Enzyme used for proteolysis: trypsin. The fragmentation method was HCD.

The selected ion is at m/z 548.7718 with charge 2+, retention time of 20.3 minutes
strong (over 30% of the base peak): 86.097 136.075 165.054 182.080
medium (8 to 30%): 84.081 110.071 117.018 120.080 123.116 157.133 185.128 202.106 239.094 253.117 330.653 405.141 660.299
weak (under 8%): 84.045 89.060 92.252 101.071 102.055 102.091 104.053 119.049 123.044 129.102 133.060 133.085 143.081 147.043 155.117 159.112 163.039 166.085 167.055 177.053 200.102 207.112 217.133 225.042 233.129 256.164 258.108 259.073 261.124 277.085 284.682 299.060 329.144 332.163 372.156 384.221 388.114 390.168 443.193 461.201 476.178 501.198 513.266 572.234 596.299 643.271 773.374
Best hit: LAAQEM[Oxidation]LAAY
P(correct): 99%
Next best: none found
Molecular formula: C48H77N11O16S | Error: +1.8 ppm | Backbone bonds with an ion: 8 of 9 | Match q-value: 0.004 | Observed mass: 1095.529 Da
What each peak is: 84.045 [Imm-E-H2O], 86.097 [Imm-L/I], 101.071 [Imm-Q], 102.055 [Imm-E], 104.053 [Imm-M], 136.075 [Imm-Y], 143.081 [int(AA)], 157.133 [a2+], 182.080 [y1+], 185.128 [b2+], 200.102 [int(AQ)], 233.129 [int(M[Oxidation]L-CO)], 253.117 [y2+], 256.164 [b3+], 258.108 [int(QE)], 259.073 [int(EM[Oxidation]-H2O)], 261.124 [int(M[Oxidation]L)], 277.085 [int(EM[Oxidation])], 329.144 [int(AQE)], 332.163 [int(M[Oxidation]LA)], 372.156 [int(EM[Oxidation]L-H2O)], 384.221 [b4+], 390.168 [int(EM[Oxidation]L)], 405.141 [int(QEM[Oxidation])], 461.201 [int(EM[Oxidation]LA)], 476.178 [int(AQEM[Oxidation])], 513.266 [b5+], 596.299 [b6-CH4SO+], 643.271 [b6-NH3+], 660.299 [b6+], 773.374 [b7+]